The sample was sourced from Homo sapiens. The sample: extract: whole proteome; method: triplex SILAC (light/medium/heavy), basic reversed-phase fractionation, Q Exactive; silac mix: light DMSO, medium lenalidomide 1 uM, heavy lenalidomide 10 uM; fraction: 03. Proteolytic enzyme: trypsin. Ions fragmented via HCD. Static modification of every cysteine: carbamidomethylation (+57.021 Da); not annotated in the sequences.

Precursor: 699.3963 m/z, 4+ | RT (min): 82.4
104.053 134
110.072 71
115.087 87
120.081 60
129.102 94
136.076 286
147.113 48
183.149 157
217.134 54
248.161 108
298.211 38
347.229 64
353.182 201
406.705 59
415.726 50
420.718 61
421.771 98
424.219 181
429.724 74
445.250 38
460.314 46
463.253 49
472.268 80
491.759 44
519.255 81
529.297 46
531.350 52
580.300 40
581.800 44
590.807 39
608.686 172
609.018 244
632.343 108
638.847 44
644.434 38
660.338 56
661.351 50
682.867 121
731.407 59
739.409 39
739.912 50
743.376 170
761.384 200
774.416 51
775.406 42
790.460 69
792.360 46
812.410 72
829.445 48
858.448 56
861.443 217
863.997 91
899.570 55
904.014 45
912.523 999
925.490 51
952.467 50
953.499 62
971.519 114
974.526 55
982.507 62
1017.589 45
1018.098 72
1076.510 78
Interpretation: GKETLMTPIPFARPQDLGPTIAIVTK (0.99)
Monoisotopic mass: 2793.5463 Da; Precursor mass error: +3.5 ppm; Share of listed intensity explained: 56%; Bonds covered: 14 of 25; Protein's organism: Homo sapiens; Order not shown by the fragments: G1-L5, A12-G18, P19-T20
Interpreted peaks:
147.11 y(1)
248.16 y(2)
347.23 y(3)
460.31 y(4)
531.35 y(5)
644.43 y(6)
421.77 y(8) 2+
790.46 y(15) 2+
864.00 y(16) 2+
912.52 y(17) 2+
608.69 y(17) 3+
1017.59 y(19) 2+
529.30 b(5)
660.34 b(6)
761.38 b(7)
858.45 b(8)
429.72 b(8) 2+
971.52 b(9)
129.10 y(1)-H2O
904.01 y(17)-NH3 2+
743.38 b(7)-H2O
420.72 b(8)-H2O 2+
632.34 a(6)
298.21 int IAI
472.27 int PFAR
104.05 Imm-M
120.08 Imm-F
609.02 y(17) 3+ isotope
1018.10 y(19) 2+ isotope